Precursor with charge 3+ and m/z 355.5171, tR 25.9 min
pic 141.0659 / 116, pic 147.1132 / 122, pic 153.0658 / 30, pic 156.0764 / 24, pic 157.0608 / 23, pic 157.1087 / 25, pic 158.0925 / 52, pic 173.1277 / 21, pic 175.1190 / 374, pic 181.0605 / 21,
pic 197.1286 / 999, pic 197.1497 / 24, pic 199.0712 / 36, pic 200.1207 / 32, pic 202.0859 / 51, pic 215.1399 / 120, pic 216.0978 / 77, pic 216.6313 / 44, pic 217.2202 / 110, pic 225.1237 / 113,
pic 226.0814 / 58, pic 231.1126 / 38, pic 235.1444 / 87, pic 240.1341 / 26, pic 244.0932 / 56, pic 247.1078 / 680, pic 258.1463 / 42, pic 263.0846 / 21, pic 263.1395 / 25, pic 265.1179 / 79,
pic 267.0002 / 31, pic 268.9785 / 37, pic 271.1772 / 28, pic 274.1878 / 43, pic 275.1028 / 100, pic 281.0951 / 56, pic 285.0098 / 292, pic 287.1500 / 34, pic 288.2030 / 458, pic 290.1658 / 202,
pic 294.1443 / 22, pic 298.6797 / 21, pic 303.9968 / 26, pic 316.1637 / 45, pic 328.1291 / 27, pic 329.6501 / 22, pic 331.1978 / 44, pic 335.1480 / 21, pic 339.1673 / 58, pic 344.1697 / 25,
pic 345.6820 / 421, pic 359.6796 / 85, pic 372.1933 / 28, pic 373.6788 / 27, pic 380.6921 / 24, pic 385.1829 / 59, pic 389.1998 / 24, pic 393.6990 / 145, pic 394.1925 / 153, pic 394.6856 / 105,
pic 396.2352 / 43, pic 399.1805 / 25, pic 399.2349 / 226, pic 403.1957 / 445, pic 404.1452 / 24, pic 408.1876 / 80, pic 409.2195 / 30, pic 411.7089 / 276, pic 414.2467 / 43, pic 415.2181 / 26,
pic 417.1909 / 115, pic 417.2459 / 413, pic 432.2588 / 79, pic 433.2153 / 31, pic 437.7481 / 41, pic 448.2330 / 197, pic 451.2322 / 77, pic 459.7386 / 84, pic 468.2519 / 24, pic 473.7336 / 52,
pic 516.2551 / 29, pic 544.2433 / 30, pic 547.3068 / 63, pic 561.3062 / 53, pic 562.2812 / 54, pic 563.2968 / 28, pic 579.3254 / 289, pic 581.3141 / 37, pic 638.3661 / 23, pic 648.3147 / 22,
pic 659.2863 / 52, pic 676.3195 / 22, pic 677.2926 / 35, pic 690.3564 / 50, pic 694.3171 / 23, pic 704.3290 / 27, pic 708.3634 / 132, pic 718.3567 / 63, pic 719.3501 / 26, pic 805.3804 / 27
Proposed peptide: ELNEFREK
Posterior probability: 99%
Mods: none; Molecular formula: C46H73N13O16; Explained intensity: 27%; Residues whose order the peaks leave open: R6-E7
Fragment assignments:
- y1, 147.11
- y3, 432.26
- y3++, 216.63
- y4, 579.33
- y4++, 290.17
- y5, 708.36
- y6++, 411.71
- y7++, 468.25
- y2-H2O, 258.15
- y3-H2O, 414.25
- y4-H2O, 561.31
- y5-H2O, 690.36
- y5-H2O++, 345.68
- y6-NH3, 805.38
- y6-NH3++, 403.20
- y7-NH3++, 459.74
- b2-H2O, 225.12
- b3-H2O, 339.17
- a2, 215.14

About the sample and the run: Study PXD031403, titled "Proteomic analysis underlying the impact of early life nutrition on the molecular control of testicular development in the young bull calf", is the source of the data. The sample was obtained from Bos taurus. Experimental condition: material: testes parenchyma. The proteins underwent trypsin digestion. Fragmentation by HCD; spectra measured on Q Exactive.